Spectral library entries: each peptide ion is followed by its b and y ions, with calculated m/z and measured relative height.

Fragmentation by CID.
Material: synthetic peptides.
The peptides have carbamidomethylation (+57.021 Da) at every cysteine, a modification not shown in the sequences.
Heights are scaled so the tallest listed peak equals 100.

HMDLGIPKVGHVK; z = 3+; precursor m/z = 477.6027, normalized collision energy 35
147.113 1 y1+
192.124 1 y3++
246.181 3 y2+
249.112 1 b4++
269.107 4 b2+
270.169 2 y5++
334.165 1 b6++
334.216 1 y6++
382.692 38 b7++
382.742 38 y7++
384.134 9 b3+
439.285 100 y8++
440.262 9 y4+
496.273 1 b9++
497.218 2 b4+
524.337 14 y10++
524.784 14 b10++
539.330 9 y5+
554.239 13 b5+
581.851 6 y11++
593.313 9 b11++
642.848 18 b12++
647.371 12 y12++
667.323 23 b6+
667.425 23 y6+
764.376 14 b7+
764.478 14 y7+
877.562 1 y8+
892.471 1 b8+
991.539 1 b9+
1048.561 1 b10+

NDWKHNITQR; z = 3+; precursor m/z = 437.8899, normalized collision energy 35
152.092 1 y2++
175.119 5 y1+
230.077 15 b2+
259.158 1 y4++
303.178 11 y2+
316.180 5 y5++
341.159 6 b5++
384.709 21 y6++
398.180 19 b6++
404.225 84 y3+
416.156 13 b3+
448.757 17 y7++
454.722 14 b7++
505.246 3 b8++
517.309 18 y4+
541.796 100 y8++
544.251 2 b4+
569.275 2 b9++
599.310 40 y9++
631.352 14 y5+
681.310 2 b5+
768.411 12 y6+
795.353 3 b6+
896.506 1 y7+
908.437 1 b7+

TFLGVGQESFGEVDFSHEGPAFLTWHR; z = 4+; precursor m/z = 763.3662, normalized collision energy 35
238.134 1 y5+++
249.123 7 b2+
287.157 1 y6+++
300.156 1 y4++
312.178 1 y2+
343.187 1 y8+++
362.194 5 y9+++
362.207 5 b3+
405.209 1 y10+++
419.229 3 b4+
430.232 1 y6++
450.895 1 y11+++
465.751 1 y7++
479.906 1 y12+++
498.257 3 y3+
514.277 2 y8++
518.297 9 b5+
528.928 1 y13+++
542.788 2 y9++
567.271 1 y14+++
575.319 1 b6+
599.305 6 y4+
600.294 4 y15+++
607.309 2 y10++
643.308 2 y16+++
662.315 5 y17+++
675.839 5 y11++
703.377 7 b7+
711.338 5 y18+++
712.389 5 y5+
719.355 20 y12++
740.348 9 y19+++
783.363 6 y20+++
792.889 3 y13++
826.049 10 y21+++
832.420 1 b8+
845.056 100 y22+++
850.402 10 y14++
859.457 4 y6+
878.079 25 y23+++
897.086 92 y24+++
899.937 5 y15++
919.423 2 b17++
919.452 2 b9+
934.781 90 y25+++
959.449 2 b26+++
964.458 3 y16++
983.945 2 b18++
992.969 16 y17++
1012.455 2 b19++
1027.547 1 y8+
1066.503 7 y18++
1066.520 7 b10+
1084.569 1 y9+
1096.500 2 b21++
1110.019 8 y19++
1123.542 1 b11+
1170.034 1 b22++
1174.540 8 y20++
1213.611 1 y10+
1226.576 1 b23++
1238.569 1 y21++
1252.584 1 b12+
1316.614 1 y23++
1351.653 1 b13+
1437.702 1 y12+
1438.669 1 b26++
1466.680 1 b14+

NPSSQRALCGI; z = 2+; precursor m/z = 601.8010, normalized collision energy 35
189.123 4 y2+
212.103 9 b2+
299.135 4 b3+
345.192 3 y6++
349.154 72 y3+
371.186 3 b7++
386.167 5 b4+
409.221 1 y7++
427.728 4 b8++
452.737 4 y8++
462.238 17 y4+
496.253 24 y9++
507.743 100 b9++
514.226 6 b5+
533.275 11 y5+
536.254 63 b10++
544.779 99 y10++
670.327 16 b6+
689.376 17 y6+
741.364 19 b7+
817.435 16 y7+
854.448 99 b8+
904.467 30 y8+
991.499 15 y9+
1014.479 8 b9+
1071.500 4 b10+
1088.552 1 y10+